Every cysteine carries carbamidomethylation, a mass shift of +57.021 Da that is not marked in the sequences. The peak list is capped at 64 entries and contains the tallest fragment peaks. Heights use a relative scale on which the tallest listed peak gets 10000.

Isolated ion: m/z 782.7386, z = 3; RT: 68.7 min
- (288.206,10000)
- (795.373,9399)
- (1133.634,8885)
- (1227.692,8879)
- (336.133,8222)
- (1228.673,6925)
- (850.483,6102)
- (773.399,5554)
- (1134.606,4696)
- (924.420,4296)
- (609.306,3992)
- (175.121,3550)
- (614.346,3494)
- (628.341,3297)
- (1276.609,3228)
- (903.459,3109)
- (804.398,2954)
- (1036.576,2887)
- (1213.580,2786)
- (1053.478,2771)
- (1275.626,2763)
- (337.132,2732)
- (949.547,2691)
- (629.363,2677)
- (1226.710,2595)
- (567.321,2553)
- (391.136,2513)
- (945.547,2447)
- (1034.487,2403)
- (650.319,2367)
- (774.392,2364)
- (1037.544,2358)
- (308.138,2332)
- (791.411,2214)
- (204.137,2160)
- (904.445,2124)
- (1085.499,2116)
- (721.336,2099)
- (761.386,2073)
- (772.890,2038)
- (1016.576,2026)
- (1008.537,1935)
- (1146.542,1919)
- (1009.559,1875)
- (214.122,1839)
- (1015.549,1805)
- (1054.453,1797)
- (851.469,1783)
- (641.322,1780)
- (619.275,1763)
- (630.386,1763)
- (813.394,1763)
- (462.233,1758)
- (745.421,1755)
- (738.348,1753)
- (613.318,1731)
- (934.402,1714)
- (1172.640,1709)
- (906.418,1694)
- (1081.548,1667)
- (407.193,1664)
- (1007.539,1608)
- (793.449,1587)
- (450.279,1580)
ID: GPPPDSVYSGQQPSVGTEIFVGK
Est. probability: 90%
Monoisotopic mass: 2345.1539 Da
Mass error: +17.0 ppm
Explained intensity: 24%
Bonds covered: 10 of 22
Taxon: Homo sapiens
Measured neutral mass: 2345.194 Da
Specificity: one end was not made by the enzyme
Residues the ladder does not order: G1-V7, S9-Q11, T17-I19, F20-V21, G22-K23
Fragment annotation:
- (288.206,10000) (?)
- (795.373,9399) (b8-18)
- (1133.634,8885) (y11)
- (1227.692,8879) (?)
- (336.133,8222) (?)
- (1228.673,6925) (?)
- (850.483,6102) (y8)
- (773.399,5554) (?)
- (1134.606,4696) (?)
- (924.420,4296) (?)
- (609.306,3992) (?)
- (175.121,3550) (?)
- (614.346,3494) (?)
- (628.341,3297) (?)
- (1276.609,3228) (?)
- (903.459,3109) (?)
- (804.398,2954) (?)
- (1036.576,2887) (y10)
- (1213.580,2786) (b12)
- (1053.478,2771) (?)
- (1275.626,2763) (?)
- (337.132,2732) (?)
- (949.547,2691) (y9)
- (629.363,2677) (?)
- (1226.710,2595) (?)
- (567.321,2553) (y11^2)
- (391.136,2513) (?)
- (945.547,2447) (?)
- (1034.487,2403) (?)
- (650.319,2367) (b7)
- (774.392,2364) (?)
- (1037.544,2358) (?)
- (308.138,2332) (?)
- (791.411,2214) (?)
- (204.137,2160) (y2)
- (904.445,2124) (?)
- (1085.499,2116) (b11)
- (721.336,2099) (?)
- (761.386,2073) (?)
- (772.890,2038) (?)
- (1016.576,2026) (?)
- (1008.537,1935) (?)
- (1146.542,1919) (?)
- (1009.559,1875) (?)
- (214.122,1839) (?)
- (1015.549,1805) (?)
- (1054.453,1797) (?)
- (851.469,1783) (?)
- (641.322,1780) (?)
- (619.275,1763) (?)
- (630.386,1763) (?)
- (813.394,1763) (b8)
- (462.233,1758) (?)
- (745.421,1755) (?)
- (738.348,1753) (?)
- (613.318,1731) (?)
- (934.402,1714) (?)
- (1172.640,1709) (?)
- (906.418,1694) (?)
- (1081.548,1667) (?)
- (407.193,1664) (?)
- (1007.539,1608) (?)
- (793.449,1587) (y7)
- (450.279,1580) (y4)

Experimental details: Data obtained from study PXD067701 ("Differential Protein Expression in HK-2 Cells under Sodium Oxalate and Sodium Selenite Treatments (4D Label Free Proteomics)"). Sample organism: Homo sapiens. Recorded for this sample: strain: HK-2; material: cells. Cleavage enzyme: trypsin. How were the spectra acquired? On Q Exactive, using HCD.